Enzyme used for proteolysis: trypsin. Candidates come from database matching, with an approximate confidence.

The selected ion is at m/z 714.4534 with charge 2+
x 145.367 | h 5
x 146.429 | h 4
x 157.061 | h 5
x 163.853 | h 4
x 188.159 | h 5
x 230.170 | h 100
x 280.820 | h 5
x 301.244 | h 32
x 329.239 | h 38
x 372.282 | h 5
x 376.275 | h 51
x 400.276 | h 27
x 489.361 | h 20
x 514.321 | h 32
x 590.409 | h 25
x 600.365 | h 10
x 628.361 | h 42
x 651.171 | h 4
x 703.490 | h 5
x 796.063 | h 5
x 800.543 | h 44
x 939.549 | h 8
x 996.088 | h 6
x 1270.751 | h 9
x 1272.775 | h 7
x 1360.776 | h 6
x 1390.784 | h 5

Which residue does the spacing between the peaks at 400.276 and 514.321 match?
The peaks are 114.045 apart, matching asparagine (N) with residue mass 114.043.

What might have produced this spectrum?
(tmt)-VANNPLTIK(tmt) (high)

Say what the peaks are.
230.17 (whole tag), 301.24 (a1), 329.24 (b1), 372.28 (a2), 376.28 (y1), 400.28 (b2), 489.36 (y2), 514.32 (b3), 590.41 (y3), 600.37 (a4), 628.36 (b4), 703.49 (y4), 800.54 (y5), 939.55 (b7)

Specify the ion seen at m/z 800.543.
That's y5 at m/z 800.543, in other words the last 5 residues (PLTIK), charge 1+.

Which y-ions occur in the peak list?
y1, y2, y3, y4 and y5.

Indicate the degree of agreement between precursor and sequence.
Expected m/z 714.4529; deviation +0.6 ppm.

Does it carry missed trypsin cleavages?
There are none.